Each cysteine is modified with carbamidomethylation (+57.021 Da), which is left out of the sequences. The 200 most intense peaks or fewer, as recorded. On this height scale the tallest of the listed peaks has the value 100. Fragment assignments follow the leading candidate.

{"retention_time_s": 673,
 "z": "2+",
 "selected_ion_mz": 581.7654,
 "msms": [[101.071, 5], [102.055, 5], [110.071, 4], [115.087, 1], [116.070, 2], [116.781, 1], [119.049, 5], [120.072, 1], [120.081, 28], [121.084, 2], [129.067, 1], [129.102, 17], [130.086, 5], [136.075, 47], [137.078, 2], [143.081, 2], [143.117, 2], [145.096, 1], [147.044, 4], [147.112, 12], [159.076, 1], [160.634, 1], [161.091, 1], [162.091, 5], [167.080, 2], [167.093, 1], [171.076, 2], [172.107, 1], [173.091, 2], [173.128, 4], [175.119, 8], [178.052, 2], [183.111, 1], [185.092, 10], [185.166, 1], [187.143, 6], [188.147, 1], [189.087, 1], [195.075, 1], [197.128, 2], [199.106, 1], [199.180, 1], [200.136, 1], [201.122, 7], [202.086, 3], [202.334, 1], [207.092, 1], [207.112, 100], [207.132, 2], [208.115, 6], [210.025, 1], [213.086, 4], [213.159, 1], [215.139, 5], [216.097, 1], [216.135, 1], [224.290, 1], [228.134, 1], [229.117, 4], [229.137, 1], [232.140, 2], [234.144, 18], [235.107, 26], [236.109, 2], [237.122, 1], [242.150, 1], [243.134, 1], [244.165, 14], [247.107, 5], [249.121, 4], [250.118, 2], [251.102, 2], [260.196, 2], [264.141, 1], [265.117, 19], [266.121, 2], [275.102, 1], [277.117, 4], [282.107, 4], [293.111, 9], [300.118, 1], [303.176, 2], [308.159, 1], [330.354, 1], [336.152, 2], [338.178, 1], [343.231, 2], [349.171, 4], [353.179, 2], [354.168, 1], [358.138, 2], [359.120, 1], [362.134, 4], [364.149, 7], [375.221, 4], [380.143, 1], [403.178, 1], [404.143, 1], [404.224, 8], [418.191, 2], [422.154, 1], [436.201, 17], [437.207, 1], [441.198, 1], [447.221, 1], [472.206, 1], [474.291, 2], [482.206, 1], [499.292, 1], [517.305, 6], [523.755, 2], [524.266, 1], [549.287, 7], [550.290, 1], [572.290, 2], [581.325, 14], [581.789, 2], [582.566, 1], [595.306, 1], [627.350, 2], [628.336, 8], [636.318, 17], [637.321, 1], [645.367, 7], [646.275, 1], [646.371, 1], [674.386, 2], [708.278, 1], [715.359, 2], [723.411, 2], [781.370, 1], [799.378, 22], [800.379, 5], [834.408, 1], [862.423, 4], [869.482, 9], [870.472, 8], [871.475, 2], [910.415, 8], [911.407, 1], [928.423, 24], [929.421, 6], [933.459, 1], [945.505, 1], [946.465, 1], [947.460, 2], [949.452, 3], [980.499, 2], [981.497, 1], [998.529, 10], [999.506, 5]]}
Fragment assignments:
207.112 → a2
136.075 → imm. Y
120.081 → imm. F
235.107 → b2
928.423 → y8
799.378 → y7
265.117 → int(EY-CO)
234.144 → y2
636.318 → y6
129.102 → y1-H2O
436.201 → y4
147.112 → y1
293.111 → int(EY)
910.415 → y8-H2O
549.287 → y5
201.122 → int(SL)
364.149 → b3
929.421 → y8 iso1
208.115 → a2 iso1
130.086 → y1-NH3
800.379 → y7 iso1
102.055 → imm. E
349.171 → y3
277.117 → int(FE)
173.128 → int(SL-CO)
249.121 → int(FE-CO)
362.134 → int(EYS-H2O)
121.084 → imm. F iso1
137.078 → imm. Y iso1
236.109 → b2 iso1
418.191 → y4-H2O
336.152 → a3
266.121 → int(EY-CO) iso1
251.102 → int(YS)
781.370 → y7-H2O
637.321 → y6 iso1
183.111 → int(SL-H2O)
403.178 → int(SLSD)
380.143 → int(EYS)
216.135 → y2-H2O
550.290 → y5 iso1
437.207 → y4 iso1
275.102 → int(EY-H2O)
Candidate peptides:
1. SFEYSLSDSK | firm, 99%
Mods: none
Chemical formula: C51H75N11O20
Calculated mass: 1161.5190 Da
Matched intensity: 61%
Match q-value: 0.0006
From protein: Uncharacterized protein (DDB_G0267496, Q55GV6)

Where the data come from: Organisms in this study: Dictyostelium discoideum and Salmonella enterica subsp. enterica serovar Typhimurium str. 14028S. The sample: fraction: gel slice 2. Digestion protease: trypsin. Note that the data were acquired on Q Exactive with HCD fragmentation.